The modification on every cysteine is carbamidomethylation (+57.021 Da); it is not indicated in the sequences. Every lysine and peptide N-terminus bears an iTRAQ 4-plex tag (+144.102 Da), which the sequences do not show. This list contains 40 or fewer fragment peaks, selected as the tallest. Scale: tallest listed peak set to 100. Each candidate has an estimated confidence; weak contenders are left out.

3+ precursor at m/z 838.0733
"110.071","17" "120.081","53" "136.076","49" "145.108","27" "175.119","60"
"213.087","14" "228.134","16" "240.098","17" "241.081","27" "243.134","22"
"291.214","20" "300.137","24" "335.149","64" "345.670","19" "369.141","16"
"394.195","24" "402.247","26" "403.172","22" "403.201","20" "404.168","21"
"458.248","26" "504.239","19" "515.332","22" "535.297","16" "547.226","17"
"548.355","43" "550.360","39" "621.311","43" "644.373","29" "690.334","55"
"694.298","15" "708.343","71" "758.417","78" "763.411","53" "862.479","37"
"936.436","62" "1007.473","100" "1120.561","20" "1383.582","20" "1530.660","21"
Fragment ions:
120.08 F immonium
136.08 Y immonium
145.11 intact tag
175.12 y1
335.15 y2
402.25 b3
515.33 b4
547.23 y4
644.37 b5
694.30 y5
758.42 b6
Match: SLGIENPVCQVSNYLFPDCR [90%]
Modified residues: only the fixed ones
Formula: C106[13C]3H170N29[15N]O34S2
Precursor error: -1.1 ppm
Explained intensity: 33%
Bond coverage: 8 of 19
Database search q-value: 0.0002
From protein: Malonyl-CoA-acyl carrier protein transacylase, mitochondrial (Mcat, Q8R3F5)
Observed mass: 2511.198 Da
Order not shown by the fragments: S1-G3, P7-L15, P17-D18

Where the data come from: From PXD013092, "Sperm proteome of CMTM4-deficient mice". Biological source: Mus musculus. Experimental condition: material: sperm; itraq mix: Cmtm4 knockout and wild type. The proteins were cleaved with trypsin. Data were collected on Q Exactive.